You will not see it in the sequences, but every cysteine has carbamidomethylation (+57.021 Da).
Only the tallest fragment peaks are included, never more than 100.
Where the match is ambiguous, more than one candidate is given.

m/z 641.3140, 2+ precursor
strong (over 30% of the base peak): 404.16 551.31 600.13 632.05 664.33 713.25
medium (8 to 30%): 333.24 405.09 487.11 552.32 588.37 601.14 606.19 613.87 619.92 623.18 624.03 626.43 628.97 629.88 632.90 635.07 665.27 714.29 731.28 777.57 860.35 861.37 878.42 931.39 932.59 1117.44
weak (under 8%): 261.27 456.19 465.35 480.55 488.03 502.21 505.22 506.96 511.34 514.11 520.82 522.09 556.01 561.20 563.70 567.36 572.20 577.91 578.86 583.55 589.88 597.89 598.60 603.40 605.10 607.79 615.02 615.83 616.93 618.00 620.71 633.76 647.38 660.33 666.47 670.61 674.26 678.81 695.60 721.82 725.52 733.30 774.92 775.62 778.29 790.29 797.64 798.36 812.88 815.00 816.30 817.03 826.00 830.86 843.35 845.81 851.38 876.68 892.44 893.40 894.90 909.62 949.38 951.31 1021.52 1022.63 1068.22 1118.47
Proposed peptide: EMEDLLFAWK 0.99
PTMs: none | Formula: C60H88N12O17S | Mass error: +1.8 ppm | Cleavages seen: 7 of 9 | Neutral mass: 1280.613 Da | Order taken from the database: E1-M2, W9-K10
Annotated peaks: {"y4": 551.31, "b6-H2O": 713.25, "b5-H2O": 600.13, "precursor-H2O++": 632.05, "y5": 664.33, "y3": 404.16, "b7-H2O": 860.35, "b5-H2O M+1": 601.14, "b8-H2O": 931.39, "b6-H2O M+1": 714.29, "y4 M+1": 552.32, "b7-H2O M+1": 861.37, "y5 M+1": 665.27, "y2": 333.24, "b4-H2O": 487.11, "b9-H2O": 1117.44, "b6": 731.28, "b8-H2O M+1": 932.59, "b7": 878.42, "y3 M+1": 405.09, "y6": 777.57, "y7": 892.44, "y8": 1021.52, "b4": 505.22, "b9-H2O M+1": 1118.47, "b4-H2O M+1": 488.03, "y8 M+1": 1022.63, "y5-NH3": 647.38, "b8": 949.38, "y7 M+1": 893.40}

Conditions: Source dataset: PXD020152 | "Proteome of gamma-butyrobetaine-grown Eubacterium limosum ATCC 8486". The specimen is from Eubacterium limosum. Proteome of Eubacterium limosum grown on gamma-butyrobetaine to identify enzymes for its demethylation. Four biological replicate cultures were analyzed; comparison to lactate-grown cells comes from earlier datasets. The sample: strain: ATCC 8486; genome: CP019962.1; material: cells; treatment: gamma-butyrobetaine as growth substrate; dose: 50 mM; medium: defined anaerobic low salt medium. The peptides result from digestion with trypsin. Tandem mass spectra were obtained on Orbitrap Fusion. Fragment m/z values are accurate only to about 0.5.